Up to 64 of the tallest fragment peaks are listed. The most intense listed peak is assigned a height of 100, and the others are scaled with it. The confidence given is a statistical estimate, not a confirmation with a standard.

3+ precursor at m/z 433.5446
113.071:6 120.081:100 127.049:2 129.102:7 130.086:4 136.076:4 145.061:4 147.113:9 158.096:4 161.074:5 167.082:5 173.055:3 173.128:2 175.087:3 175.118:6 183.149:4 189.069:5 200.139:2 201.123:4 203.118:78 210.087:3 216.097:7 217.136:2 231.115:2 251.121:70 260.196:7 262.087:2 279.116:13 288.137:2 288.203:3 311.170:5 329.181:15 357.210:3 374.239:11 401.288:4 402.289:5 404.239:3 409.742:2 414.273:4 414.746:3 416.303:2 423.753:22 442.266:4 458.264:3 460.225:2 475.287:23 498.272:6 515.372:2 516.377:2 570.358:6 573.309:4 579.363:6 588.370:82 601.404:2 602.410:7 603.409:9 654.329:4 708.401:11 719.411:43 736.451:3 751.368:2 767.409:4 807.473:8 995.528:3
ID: DGMGMVEYLRK
Confidence in the match: 0.90
Mods: none
Elemental formula: C55H91N15O17S2
Calculated monoisotopic mass: 1297.6159 Da
Explained intensity: 10%
Backbone bonds with an ion: 7 of 10
Source protein: Serine/arginine-rich splicing factor 9 (Srsf9, Q9D0B0)
Location: 146-156
Annotation: 708.401 = y(5); 147.113 = y(1); 807.473 = y(6); 129.102 = y(1)-H2O; 579.363 = y(4); 498.272 = y(8) 2+; 145.061 = a(2); 130.086 = y(1)-NH3; 136.076 = immonium Y; 173.055 = b(2); 995.528 = y(8); 404.239 = y(6) 2+; 200.139 = y(3)-NH3 2+; 416.303 = y(3)

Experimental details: The study covers Homo sapiens and Mus musculus. Experimental condition: strain: C57BL/6; material: cerebellum; genotype: wild type; extract: whole tissue lysate (8 M urea); method: Orbitrap Exploris 480. The protein sample was treated with trypsin for digestion. Tandem mass spectra were obtained by HCD.